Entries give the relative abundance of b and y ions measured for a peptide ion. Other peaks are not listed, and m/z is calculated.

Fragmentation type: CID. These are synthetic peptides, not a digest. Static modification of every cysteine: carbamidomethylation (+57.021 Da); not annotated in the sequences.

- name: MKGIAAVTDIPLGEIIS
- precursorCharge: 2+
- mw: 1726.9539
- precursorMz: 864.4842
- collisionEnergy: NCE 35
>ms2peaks
m/z: 430.248, abundance: 30, label: b4;
m/z: 501.285, abundance: 50, label: b5;
m/z: 518.282, abundance: 20, label: y5;
m/z: 572.323, abundance: 100, label: b6;
m/z: 631.366, abundance: 20, label: y6;
m/z: 671.391, abundance: 440, label: b7;
m/z: 698.879, abundance: 450, label: b14++;
m/z: 728.419, abundance: 800, label: y7;
m/z: 755.421, abundance: 1000, label: b15++;
m/z: 772.439, abundance: 110, label: b8;
m/z: 811.963, abundance: 330, label: b16++;
m/z: 841.503, abundance: 170, label: y8;
m/z: 887.466, abundance: 150, label: b9;
m/z: 956.530, abundance: 40, label: y9;
m/z: 1000.550, abundance: 1000, label: b10;
m/z: 1057.578, abundance: 270, label: y10;
m/z: 1097.602, abundance: 20, label: b11;
m/z: 1156.646, abundance: 90, label: y11;
m/z: 1210.686, abundance: 110, label: b12;
m/z: 1227.683, abundance: 40, label: y12;
m/z: 1267.708, abundance: 30, label: b13;
m/z: 1298.720, abundance: 70, label: y13;
m/z: 1396.750, abundance: 140, label: b14;
m/z: 1468.826, abundance: 30, label: y15;
m/z: 1509.834, abundance: 70, label: b15
//

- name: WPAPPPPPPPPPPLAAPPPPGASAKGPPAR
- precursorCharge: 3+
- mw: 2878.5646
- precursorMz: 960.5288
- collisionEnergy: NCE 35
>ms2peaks
m/z: 456.257, abundance: 10, label: y10++;
m/z: 497.283, abundance: 20, label: y5;
m/z: 504.783, abundance: 30, label: y11++;
m/z: 549.282, abundance: 20, label: b5;
m/z: 553.309, abundance: 260, label: y12++;
m/z: 601.836, abundance: 80, label: y13++;
m/z: 625.378, abundance: 20, label: y6;
m/z: 646.335, abundance: 20, label: b6;
m/z: 650.362, abundance: 1000, label: y14++;
m/z: 685.881, abundance: 50, label: y15++;
m/z: 696.415, abundance: 10, label: y7;
m/z: 743.388, abundance: 10, label: b7;
m/z: 777.941, abundance: 130, label: y17++;
m/z: 783.447, abundance: 20, label: y8;
m/z: 840.440, abundance: 40, label: b8;
m/z: 854.484, abundance: 20, label: y9;
m/z: 874.994, abundance: 40, label: y19++;
m/z: 911.506, abundance: 20, label: y10;
m/z: 923.520, abundance: 30, label: y20++;
m/z: 937.493, abundance: 40, label: b9;
m/z: 972.047, abundance: 10, label: y21++;
m/z: 1008.559, abundance: 40, label: y11;
m/z: 1020.573, abundance: 20, label: y22++;
m/z: 1034.546, abundance: 50, label: b10;
m/z: 1105.611, abundance: 80, label: y12;
m/z: 1117.626, abundance: 30, label: y24++;
m/z: 1131.599, abundance: 30, label: b11;
m/z: 1166.152, abundance: 30, label: y25++;
m/z: 1192.152, abundance: 10, label: b25++;
m/z: 1202.664, abundance: 110, label: y13;
m/z: 1214.679, abundance: 20, label: y26++;
m/z: 1228.651, abundance: 20, label: b12;
m/z: 1263.205, abundance: 20, label: y27++;
m/z: 1298.724, abundance: 30, label: y28++;
m/z: 1299.717, abundance: 290, label: y14;
m/z: 1325.704, abundance: 10, label: b13;
m/z: 1353.234, abundance: 10, label: b29++;
m/z: 1370.754, abundance: 10, label: y15;
m/z: 1509.825, abundance: 20, label: b15;
m/z: 1580.862, abundance: 190, label: b16
//

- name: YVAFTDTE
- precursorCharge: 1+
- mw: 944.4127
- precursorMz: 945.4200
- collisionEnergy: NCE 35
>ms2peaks
m/z: 334.176, abundance: 100, label: b3;
m/z: 364.135, abundance: 70, label: y3;
m/z: 465.183, abundance: 250, label: y4;
m/z: 481.245, abundance: 130, label: b4;
m/z: 582.292, abundance: 310, label: b5;
m/z: 612.251, abundance: 540, label: y5;
m/z: 683.288, abundance: 470, label: y6;
m/z: 697.319, abundance: 660, label: b6;
m/z: 798.367, abundance: 1000, label: b7
//

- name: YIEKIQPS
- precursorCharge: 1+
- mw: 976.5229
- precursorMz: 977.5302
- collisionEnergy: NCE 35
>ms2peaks
m/z: 406.197, abundance: 40, label: b3;
m/z: 534.292, abundance: 100, label: b4;
m/z: 572.340, abundance: 30, label: y5;
m/z: 647.376, abundance: 350, label: b5;
m/z: 701.383, abundance: 40, label: y6;
m/z: 775.435, abundance: 1000, label: b6;
m/z: 872.488, abundance: 60, label: b7
//

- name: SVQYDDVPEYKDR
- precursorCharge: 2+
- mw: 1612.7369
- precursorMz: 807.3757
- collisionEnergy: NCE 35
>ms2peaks
m/z: 290.146, abundance: 51, label: y2;
m/z: 315.166, abundance: 122, label: b3;
m/z: 418.241, abundance: 92, label: y3;
m/z: 453.738, abundance: 71, label: y7++;
m/z: 478.230, abundance: 102, label: b4;
m/z: 511.251, abundance: 41, label: y8++;
m/z: 568.765, abundance: 20, label: y9++;
m/z: 581.304, abundance: 827, label: y4;
m/z: 593.257, abundance: 102, label: b5;
m/z: 650.296, abundance: 235, label: y10++;
m/z: 662.806, abundance: 41, label: b11++;
m/z: 708.284, abundance: 255, label: b6;
m/z: 710.347, abundance: 92, label: y5;
m/z: 714.326, abundance: 510, label: y11++;
m/z: 720.320, abundance: 51, label: b12++;
m/z: 763.860, abundance: 143, label: y12++;
m/z: 904.405, abundance: 20, label: b8;
m/z: 906.468, abundance: 1000, label: y7;
m/z: 1021.495, abundance: 602, label: y8;
m/z: 1033.447, abundance: 31, label: b9;
m/z: 1136.522, abundance: 592, label: y9;
m/z: 1196.511, abundance: 31, label: b10;
m/z: 1299.585, abundance: 592, label: y10;
m/z: 1324.606, abundance: 20, label: b11;
m/z: 1427.644, abundance: 61, label: y11;
m/z: 1439.633, abundance: 204, label: b12
//

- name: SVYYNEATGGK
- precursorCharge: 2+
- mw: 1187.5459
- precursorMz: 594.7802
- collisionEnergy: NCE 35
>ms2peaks
m/z: 187.108, abundance: 80, label: b2;
m/z: 261.156, abundance: 40, label: y3;
m/z: 350.171, abundance: 100, label: b3;
m/z: 362.203, abundance: 60, label: y4;
m/z: 433.241, abundance: 50, label: y5;
m/z: 501.730, abundance: 1000, label: y9++;
m/z: 513.234, abundance: 50, label: b4;
m/z: 551.264, abundance: 10, label: y10++;
m/z: 562.283, abundance: 60, label: y6;
m/z: 627.277, abundance: 20, label: b5;
m/z: 676.326, abundance: 240, label: y7;
m/z: 756.320, abundance: 10, label: b6;
m/z: 839.389, abundance: 260, label: y8;
m/z: 928.405, abundance: 10, label: b8;
m/z: 985.426, abundance: 10, label: b9;
m/z: 1002.453, abundance: 610, label: y9
//

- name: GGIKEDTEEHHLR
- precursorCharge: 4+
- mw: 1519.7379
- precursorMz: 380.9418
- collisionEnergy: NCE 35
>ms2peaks
m/z: 115.050, abundance: 20, label: b2;
m/z: 175.119, abundance: 10, label: y1;
m/z: 213.135, abundance: 40, label: y3++;
m/z: 228.134, abundance: 10, label: b3;
m/z: 231.126, abundance: 10, label: y5+++;
m/z: 243.140, abundance: 20, label: b5++;
m/z: 281.664, abundance: 60, label: y4++;
m/z: 288.203, abundance: 20, label: y2;
m/z: 300.653, abundance: 30, label: b6++;
m/z: 307.823, abundance: 140, label: y7+++;
m/z: 346.185, abundance: 180, label: y5++;
m/z: 351.177, abundance: 60, label: b7++;
m/z: 356.229, abundance: 30, label: b4;
m/z: 366.168, abundance: 30, label: b10+++;
m/z: 410.707, abundance: 220, label: y6++;
m/z: 411.855, abundance: 10, label: b11+++;
m/z: 425.262, abundance: 30, label: y3;
m/z: 431.878, abundance: 330, label: y10+++;
m/z: 461.230, abundance: 160, label: y7++;
m/z: 469.572, abundance: 1000, label: y11+++;
m/z: 485.272, abundance: 50, label: b5;
m/z: 488.579, abundance: 170, label: y12+++;
m/z: 518.744, abundance: 50, label: y8++;
m/z: 583.265, abundance: 40, label: y9++;
m/z: 600.299, abundance: 50, label: b6;
m/z: 701.346, abundance: 10, label: b7
//

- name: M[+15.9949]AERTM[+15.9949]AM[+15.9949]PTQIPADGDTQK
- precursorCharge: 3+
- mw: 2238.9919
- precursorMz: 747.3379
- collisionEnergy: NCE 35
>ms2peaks
m/z: 376.219, abundance: 10, label: y3;
m/z: 412.175, abundance: 20, label: b7++;
m/z: 416.196, abundance: 100, label: y8++;
m/z: 472.738, abundance: 10, label: y9++;
m/z: 485.693, abundance: 100, label: b8++;
m/z: 536.767, abundance: 10, label: y10++;
m/z: 548.267, abundance: 20, label: y5;
m/z: 584.743, abundance: 70, label: b10++;
m/z: 635.817, abundance: 110, label: y12++;
m/z: 648.773, abundance: 210, label: b11++;
m/z: 663.294, abundance: 20, label: y6;
m/z: 705.315, abundance: 1000, label: b12++;
m/z: 709.335, abundance: 30, label: y13++;
m/z: 734.332, abundance: 20, label: y7;
m/z: 789.360, abundance: 10, label: b14++;
m/z: 823.344, abundance: 20, label: b7;
m/z: 831.384, abundance: 770, label: y8;
m/z: 944.468, abundance: 80, label: y9;
m/z: 946.946, abundance: 10, label: y17++;
m/z: 970.379, abundance: 170, label: b8;
m/z: 1072.527, abundance: 40, label: y10;
m/z: 1270.627, abundance: 50, label: y12;
m/z: 1409.622, abundance: 30, label: b12
//